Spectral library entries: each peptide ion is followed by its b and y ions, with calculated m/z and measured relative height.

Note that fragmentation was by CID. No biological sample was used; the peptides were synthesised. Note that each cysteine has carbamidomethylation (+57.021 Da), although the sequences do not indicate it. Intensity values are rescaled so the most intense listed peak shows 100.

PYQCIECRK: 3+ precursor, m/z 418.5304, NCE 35
	x 865.402; intensity 2; assignment y_6
	x 791.339; intensity 1; assignment b_6
	x 705.371; intensity 2; assignment y_5
	x 662.297; intensity 2; assignment b_5
	x 592.287; intensity 12; assignment y_4
	x 578.766; intensity 100; assignment y_8++
	x 554.239; intensity 3; assignment b_8++
	x 549.213; intensity 10; assignment b_4
	x 497.234; intensity 41; assignment y_7++
	x 463.245; intensity 10; assignment y_3
	x 433.205; intensity 6; assignment y_6++
	x 389.182; intensity 3; assignment b_3
	x 353.189; intensity 2; assignment y_5++
	x 303.214; intensity 2; assignment y_2
	x 296.647; intensity 1; assignment y_4++
	x 261.123; intensity 8; assignment b_2
	x 232.126; intensity 8; assignment y_3++
	x 147.113; intensity 1; assignment y_1

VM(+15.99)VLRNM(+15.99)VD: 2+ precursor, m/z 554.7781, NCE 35
	x 1009.481; intensity 1; assignment y_8
	x 975.511; intensity 2; assignment b_8
	x 876.443; intensity 11; assignment b_7
	x 862.445; intensity 37; assignment y_7
	x 763.377; intensity 19; assignment y_6
	x 729.408; intensity 4; assignment b_6
	x 650.293; intensity 13; assignment y_5
	x 615.365; intensity 8; assignment b_5
	x 505.244; intensity 13; assignment y_8++
	x 494.192; intensity 5; assignment y_4
	x 488.259; intensity 100; assignment b_8++
	x 459.264; intensity 6; assignment b_4
	x 438.725; intensity 51; assignment b_7++
	x 431.726; intensity 7; assignment y_7++
	x 382.192; intensity 2; assignment y_6++
	x 380.149; intensity 2; assignment y_3
	x 365.207; intensity 1; assignment b_6++
	x 346.180; intensity 11; assignment b_3
	x 325.650; intensity 1; assignment y_5++
	x 247.111; intensity 10; assignment b_2
	x 233.113; intensity 4; assignment y_2

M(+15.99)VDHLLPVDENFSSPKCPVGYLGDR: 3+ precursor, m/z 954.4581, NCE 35
	x 1600.731; intensity 3; assignment b_14
	x 1582.768; intensity 3; assignment y_14
	x 1435.700; intensity 5; assignment y_13
	x 1426.667; intensity 2; assignment b_12
	x 1348.668; intensity 5; assignment y_12
	x 1344.128; intensity 8; assignment b_24++
	x 1308.132; intensity 7; assignment y_23++
	x 1279.599; intensity 3; assignment b_11
	x 1261.636; intensity 17; assignment y_11
	x 1250.618; intensity 10; assignment y_22++
	x 1182.089; intensity 23; assignment y_21++
	x 1165.556; intensity 6; assignment b_10
	x 1164.583; intensity 3; assignment y_10
	x 1125.547; intensity 64; assignment y_20++
	x 1091.519; intensity 2; assignment b_19++
	x 1069.005; intensity 100; assignment y_19++
	x 1036.513; intensity 22; assignment b_9
	x 1020.478; intensity 2; assignment y_18++
	x 993.458; intensity 4; assignment b_17++
	x 970.944; intensity 3; assignment y_17++
	x 921.486; intensity 9; assignment b_8
	x 913.431; intensity 22; assignment y_16++
	x 876.457; intensity 26; assignment y_8
	x 848.909; intensity 10; assignment y_15++
	x 822.418; intensity 1; assignment b_7
	x 791.888; intensity 2; assignment y_14++
	x 779.405; intensity 2; assignment y_7
	x 725.365; intensity 29; assignment b_6
	x 718.354; intensity 2; assignment y_13++
	x 713.837; intensity 1; assignment b_12++
	x 680.336; intensity 9; assignment y_6
	x 674.838; intensity 5; assignment y_12++
	x 640.303; intensity 2; assignment b_11++
	x 631.322; intensity 7; assignment y_11++
	x 623.315; intensity 1; assignment y_5
	x 612.281; intensity 13; assignment b_5
	x 582.795; intensity 1; assignment y_10++
	x 518.760; intensity 2; assignment b_9++
	x 499.197; intensity 5; assignment b_4
	x 460.251; intensity 2; assignment y_4
	x 362.138; intensity 2; assignment b_3
	x 347.167; intensity 2; assignment y_3

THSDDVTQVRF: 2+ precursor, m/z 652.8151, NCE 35
	x 1066.516; intensity 100; assignment y_9
	x 983.443; intensity 9; assignment b_9
	x 979.484; intensity 24; assignment y_8
	x 884.374; intensity 5; assignment b_8
	x 864.457; intensity 13; assignment y_7
	x 756.316; intensity 3; assignment b_7
	x 749.430; intensity 18; assignment y_6
	x 602.291; intensity 28; assignment y_10++
	x 570.276; intensity 32; assignment b_10++
	x 556.200; intensity 11; assignment b_5
	x 549.314; intensity 7; assignment y_4
	x 441.173; intensity 5; assignment b_4
	x 421.256; intensity 7; assignment y_3
	x 326.146; intensity 5; assignment b_3
	x 322.187; intensity 11; assignment y_2
	x 278.604; intensity 3; assignment b_5++
	x 239.114; intensity 37; assignment b_2

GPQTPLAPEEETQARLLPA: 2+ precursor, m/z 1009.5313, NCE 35
	x 1831.955; intensity 4; assignment b_17
	x 1735.922; intensity 2; assignment y_16
	x 1718.871; intensity 2; assignment b_16
	x 1634.875; intensity 22; assignment y_15
	x 1537.822; intensity 2; assignment y_14
	x 1449.686; intensity 7; assignment b_14
	x 1424.738; intensity 12; assignment y_13
	x 1378.649; intensity 1; assignment b_13
	x 1353.701; intensity 65; assignment y_12
	x 1149.542; intensity 2; assignment b_11
	x 1127.605; intensity 3; assignment y_10
	x 965.007; intensity 4; assignment b_18++
	x 916.481; intensity 100; assignment b_17++
	x 891.457; intensity 3; assignment b_9
	x 869.520; intensity 6; assignment y_8
	x 868.465; intensity 2; assignment y_16++
	x 859.939; intensity 6; assignment b_16++
	x 817.941; intensity 6; assignment y_15++
	x 803.397; intensity 3; assignment b_15++
	x 768.473; intensity 2; assignment y_7
	x 665.362; intensity 14; assignment b_7
	x 640.414; intensity 3; assignment y_6
	x 594.325; intensity 2; assignment b_6
	x 569.377; intensity 3; assignment y_5
	x 384.188; intensity 4; assignment b_4

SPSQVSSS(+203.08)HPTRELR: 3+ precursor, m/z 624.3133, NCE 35
	x 848.910; intensity 3; assignment b_14++
	x 843.924; intensity 53; assignment y_13++
	x 800.408; intensity 40; assignment y_12++
	x 792.368; intensity 33; assignment b_13++
	x 771.447; intensity 1; assignment y_6
	x 736.379; intensity 60; assignment y_11++
	x 686.844; intensity 100; assignment y_10++
	x 643.328; intensity 13; assignment y_9++
	x 599.812; intensity 11; assignment y_8++
	x 599.273; intensity 1; assignment b_10++
	x 586.283; intensity 5; assignment b_6
	x 573.347; intensity 5; assignment y_4
	x 550.746; intensity 19; assignment b_9++
	x 499.251; intensity 15; assignment b_5
	x 454.757; intensity 3; assignment y_7++
	x 400.183; intensity 10; assignment b_4
	x 386.227; intensity 4; assignment y_6++
	x 288.203; intensity 16; assignment y_2
	x 272.124; intensity 2; assignment b_3
	x 185.092; intensity 4; assignment b_2

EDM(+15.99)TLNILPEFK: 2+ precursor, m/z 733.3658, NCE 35
	x 1319.619; intensity 1; assignment b_11
	x 1172.550; intensity 2; assignment b_10
	x 1074.619; intensity 6; assignment y_9
	x 973.572; intensity 1; assignment y_8
	x 946.455; intensity 25; assignment b_8
	x 860.488; intensity 35; assignment y_7
	x 833.371; intensity 7; assignment b_7
	x 746.445; intensity 7; assignment y_6
	x 720.287; intensity 4; assignment b_6
	x 668.844; intensity 7; assignment y_11++
	x 633.361; intensity 37; assignment y_5
	x 611.331; intensity 15; assignment y_10++
	x 606.244; intensity 5; assignment b_5
	x 520.277; intensity 100; assignment y_4
	x 487.289; intensity 1; assignment y_8++
	x 423.224; intensity 2; assignment y_3
	x 392.112; intensity 1; assignment b_3
	x 373.726; intensity 7; assignment y_6++
	x 294.181; intensity 5; assignment y_2

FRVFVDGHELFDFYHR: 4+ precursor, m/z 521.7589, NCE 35
	x 886.925; intensity 2; assignment b_14++
	x 884.405; intensity 1; assignment y_6
	x 821.430; intensity 5; assignment b_7
	x 805.394; intensity 23; assignment b_13++
	x 767.857; intensity 1; assignment y_12++
	x 764.409; intensity 42; assignment b_6
	x 737.337; intensity 7; assignment y_5
	x 731.859; intensity 100; assignment b_12++
	x 718.323; intensity 22; assignment y_11++
	x 674.346; intensity 11; assignment b_11++
	x 660.810; intensity 6; assignment y_10++
	x 649.382; intensity 6; assignment b_5
	x 637.306; intensity 1; assignment b_15+++
	x 632.299; intensity 4; assignment y_9++
	x 622.310; intensity 13; assignment y_4
	x 600.812; intensity 16; assignment b_10++
	x 594.286; intensity 2; assignment y_14+++
	x 591.619; intensity 4; assignment b_14+++
	x 563.769; intensity 8; assignment y_8++
	x 550.314; intensity 7; assignment b_4
	x 544.270; intensity 16; assignment b_9++
	x 537.265; intensity 1; assignment b_13+++
	x 512.241; intensity 5; assignment y_12+++
	x 499.248; intensity 20; assignment y_7++
	x 488.242; intensity 3; assignment b_12+++
	x 479.748; intensity 16; assignment b_8++
	x 479.218; intensity 9; assignment y_11+++
	x 475.241; intensity 43; assignment y_3
	x 442.706; intensity 5; assignment y_6++
	x 440.876; intensity 95; assignment y_10+++
	x 421.868; intensity 9; assignment y_9+++
	x 411.219; intensity 2; assignment b_7++
	x 403.245; intensity 2; assignment b_3
	x 400.877; intensity 2; assignment b_10+++
	x 382.708; intensity 1; assignment b_6++
	x 376.182; intensity 3; assignment y_8+++
	x 369.172; intensity 5; assignment y_5++
	x 312.178; intensity 50; assignment y_2
	x 311.658; intensity 41; assignment y_4++
	x 304.177; intensity 3; assignment b_2
	x 295.473; intensity 2; assignment y_6+++
	x 275.660; intensity 2; assignment b_4++
	x 238.124; intensity 8; assignment y_3++
	x 175.119; intensity 6; assignment y_1
	x 156.593; intensity 2; assignment y_2++

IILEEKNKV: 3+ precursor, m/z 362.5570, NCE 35
	x 486.790; intensity 35; assignment y_8++
	x 469.302; intensity 2; assignment b_4
	x 430.248; intensity 100; assignment y_7++
	x 340.259; intensity 2; assignment b_3
	x 309.184; intensity 6; assignment y_5++
	x 227.175; intensity 10; assignment b_2

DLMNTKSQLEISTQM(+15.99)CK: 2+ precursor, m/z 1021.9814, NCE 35
	x 1589.784; intensity 9; assignment b_14
	x 1569.761; intensity 5; assignment y_13
	x 1468.713; intensity 18; assignment y_12
	x 1461.725; intensity 5; assignment b_13
	x 1360.678; intensity 14; assignment b_12
	x 1340.618; intensity 95; assignment y_11
	x 1273.646; intensity 50; assignment b_11
	x 1253.586; intensity 18; assignment y_10
	x 1160.562; intensity 27; assignment b_10
	x 1125.528; intensity 36; assignment y_9
	x 1031.519; intensity 9; assignment b_9
	x 1012.444; intensity 45; assignment y_8
	x 964.468; intensity 91; assignment y_16++
	x 948.929; intensity 14; assignment b_16++
	x 918.435; intensity 14; assignment b_8
	x 907.926; intensity 36; assignment y_15++
	x 883.401; intensity 59; assignment y_7
	x 842.406; intensity 18; assignment y_14++
	x 790.376; intensity 14; assignment b_7
	x 785.384; intensity 9; assignment y_13++
	x 770.317; intensity 100; assignment y_6
	x 734.860; intensity 5; assignment y_12++
	x 703.344; intensity 9; assignment b_6
	x 683.285; intensity 23; assignment y_5
	x 582.237; intensity 9; assignment y_4
	x 575.249; intensity 18; assignment b_5
	x 454.179; intensity 9; assignment y_3

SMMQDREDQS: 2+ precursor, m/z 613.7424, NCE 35
	x 1008.405; intensity 17; assignment y_8
	x 993.376; intensity 20; assignment b_8
	x 878.349; intensity 17; assignment b_7
	x 877.365; intensity 14; assignment y_7
	x 749.306; intensity 21; assignment y_6
	x 634.279; intensity 5; assignment y_5
	x 593.206; intensity 4; assignment b_5
	x 570.226; intensity 6; assignment y_9++
	x 561.221; intensity 100; assignment b_9++
	x 504.706; intensity 38; assignment y_8++
	x 497.192; intensity 12; assignment b_8++
	x 478.178; intensity 7; assignment y_4
	x 439.678; intensity 1; assignment b_7++
	x 375.157; intensity 1; assignment y_6++
	x 350.120; intensity 4; assignment b_3
	x 349.135; intensity 3; assignment y_3
	x 234.108; intensity 4; assignment y_2
	x 219.080; intensity 5; assignment b_2

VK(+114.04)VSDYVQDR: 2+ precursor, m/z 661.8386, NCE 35
	x 1148.558; intensity 8; assignment b_9
	x 1033.531; intensity 3; assignment b_8
	x 981.464; intensity 100; assignment y_8
	x 905.473; intensity 11; assignment b_7
	x 882.395; intensity 65; assignment y_7
	x 806.404; intensity 6; assignment b_6
	x 795.363; intensity 14; assignment y_6
	x 680.336; intensity 23; assignment y_5
	x 643.341; intensity 43; assignment b_5
	x 612.304; intensity 32; assignment y_9++
	x 574.783; intensity 3; assignment b_9++
	x 528.314; intensity 7; assignment b_4
	x 517.273; intensity 13; assignment y_4
	x 441.282; intensity 27; assignment b_3
	x 418.204; intensity 16; assignment y_3
	x 398.185; intensity 1; assignment y_6++
	x 342.214; intensity 23; assignment b_2
	x 340.672; intensity 2; assignment y_5++
	x 290.146; intensity 3; assignment y_2

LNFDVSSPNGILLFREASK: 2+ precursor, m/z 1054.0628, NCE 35
	x 1961.013; intensity 2; assignment b_18
	x 1879.991; intensity 2; assignment y_17
	x 1873.981; intensity 8; assignment b_17
	x 1802.944; intensity 8; assignment b_16
	x 1732.923; intensity 12; assignment y_16
	x 1673.901; intensity 10; assignment b_15
	x 1617.896; intensity 14; assignment y_15
	x 1518.828; intensity 68; assignment y_14
	x 1517.800; intensity 5; assignment b_14
	x 1431.795; intensity 49; assignment y_13
	x 1370.731; intensity 6; assignment b_13
	x 1344.763; intensity 100; assignment y_12
	x 1257.647; intensity 4; assignment b_12
	x 1247.711; intensity 8; assignment y_11
	x 1144.563; intensity 8; assignment b_11
	x 1133.668; intensity 28; assignment y_10
	x 1076.646; intensity 7; assignment y_9
	x 1031.479; intensity 34; assignment b_10
	x 997.521; intensity 36; assignment y_18++
	x 981.010; intensity 11; assignment b_18++
	x 974.458; intensity 8; assignment b_9
	x 963.562; intensity 48; assignment y_8
	x 940.499; intensity 41; assignment y_17++
	x 937.494; intensity 8; assignment b_17++
	x 901.975; intensity 4; assignment b_16++
	x 866.965; intensity 19; assignment y_16++
	x 860.415; intensity 5; assignment b_8
	x 850.478; intensity 44; assignment y_7
	x 837.454; intensity 6; assignment b_15++
	x 809.452; intensity 48; assignment y_15++
	x 763.362; intensity 5; assignment b_7
	x 759.917; intensity 20; assignment y_14++
	x 737.394; intensity 36; assignment y_6
	x 716.401; intensity 9; assignment y_13++
	x 676.330; intensity 6; assignment b_6
	x 672.885; intensity 8; assignment y_12++
	x 590.326; intensity 21; assignment y_5
	x 589.298; intensity 17; assignment b_5
	x 567.338; intensity 3; assignment y_10++
	x 538.827; intensity 2; assignment y_9++
	x 490.230; intensity 7; assignment b_4
	x 434.225; intensity 5; assignment y_4
	x 375.203; intensity 3; assignment b_3
	x 305.182; intensity 1; assignment y_3

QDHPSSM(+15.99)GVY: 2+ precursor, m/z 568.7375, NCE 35
	x 955.394; intensity 34; assignment b_9
	x 893.382; intensity 1; assignment y_8
	x 856.325; intensity 8; assignment b_8
	x 799.304; intensity 5; assignment b_7
	x 756.323; intensity 4; assignment y_7
	x 652.269; intensity 1; assignment b_6
	x 504.708; intensity 1; assignment y_9++
	x 485.206; intensity 2; assignment y_4
	x 478.204; intensity 100; assignment b_4
	x 447.195; intensity 9; assignment y_8++
	x 428.666; intensity 12; assignment b_8++
	x 400.156; intensity 4; assignment b_7++
	x 381.152; intensity 3; assignment b_3
	x 338.171; intensity 2; assignment y_3
	x 281.150; intensity 2; assignment y_2
	x 244.093; intensity 1; assignment b_2
	x 182.081; intensity 13; assignment y_1